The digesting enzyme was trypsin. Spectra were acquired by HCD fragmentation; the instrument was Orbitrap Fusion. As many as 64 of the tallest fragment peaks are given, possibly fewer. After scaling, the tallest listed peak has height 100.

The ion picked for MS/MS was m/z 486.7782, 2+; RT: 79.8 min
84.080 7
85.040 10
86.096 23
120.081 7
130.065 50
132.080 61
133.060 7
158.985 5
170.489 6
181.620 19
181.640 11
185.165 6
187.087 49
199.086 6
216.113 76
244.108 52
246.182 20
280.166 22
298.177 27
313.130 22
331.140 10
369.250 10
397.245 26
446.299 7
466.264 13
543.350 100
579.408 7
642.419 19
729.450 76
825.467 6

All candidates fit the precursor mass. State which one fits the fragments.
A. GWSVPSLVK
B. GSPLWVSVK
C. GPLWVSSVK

A, which is GWSVPSLVK.

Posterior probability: 0.99
Assignments:
84.080 immonium K-NH3
86.096 immonium L/I
216.113 a2
244.108 b2
246.182 y2
280.166 internal PSL-H2O
298.177 internal PSL
313.130 b3-H2O
331.140 b3
397.245 internal VPSL
446.299 y4
543.350 y5
642.419 y6
729.450 y7